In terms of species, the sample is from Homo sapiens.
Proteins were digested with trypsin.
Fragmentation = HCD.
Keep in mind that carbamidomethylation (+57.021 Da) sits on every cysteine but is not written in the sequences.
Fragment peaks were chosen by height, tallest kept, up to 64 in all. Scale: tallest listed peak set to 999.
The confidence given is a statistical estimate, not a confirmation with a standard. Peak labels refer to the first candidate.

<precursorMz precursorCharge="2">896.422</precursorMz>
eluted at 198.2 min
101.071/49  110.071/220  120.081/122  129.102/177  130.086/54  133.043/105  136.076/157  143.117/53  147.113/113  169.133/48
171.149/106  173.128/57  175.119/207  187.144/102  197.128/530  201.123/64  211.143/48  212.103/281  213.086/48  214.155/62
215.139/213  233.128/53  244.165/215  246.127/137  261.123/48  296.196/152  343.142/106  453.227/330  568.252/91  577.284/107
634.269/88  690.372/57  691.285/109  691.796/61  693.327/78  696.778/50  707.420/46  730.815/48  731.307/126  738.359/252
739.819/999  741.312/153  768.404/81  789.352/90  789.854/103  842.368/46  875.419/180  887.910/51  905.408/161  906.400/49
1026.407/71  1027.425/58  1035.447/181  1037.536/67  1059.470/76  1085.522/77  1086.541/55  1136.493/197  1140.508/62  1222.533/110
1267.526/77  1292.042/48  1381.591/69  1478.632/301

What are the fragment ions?
- y1, 175.119
- y3, 453.227
- y4, 568.252
- y6, 738.359
- y7, 875.419
- y8, 1035.447
- y9, 1136.493
- y10, 1267.526
- y10++, 634.269
- y11, 1381.591
- y11++, 691.285
- y12, 1478.632
- y12++, 739.819
- y13++, 789.352
- b2, 215.139
- y12-H2O++, 730.815
- y12-NH3++, 731.307
- b2-H2O, 197.128
- b3-H2O, 296.196
- a2, 187.144
- p-NH3++, 887.910
- int TV-CO, 173.128
- int TV, 201.123
- int PN, 212.103
- int PNM, 343.142
- immonium H, 110.071
- immonium F, 120.081
- immonium C(cam), 133.043
- y13++ iso1, 789.854

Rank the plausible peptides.
ITVPNMTCHGIDFMR
Reliability: 99%

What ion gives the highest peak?
m/z 739.819 is y12++: the last 12 residues (PNMTCHGIDFMR), charge 2+.

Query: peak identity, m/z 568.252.
m/z 568.252 corresponds to y4, i.e. the last 4 residues (DFMR), charge 1+.

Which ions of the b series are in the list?
b2.

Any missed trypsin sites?
Zero missed sites.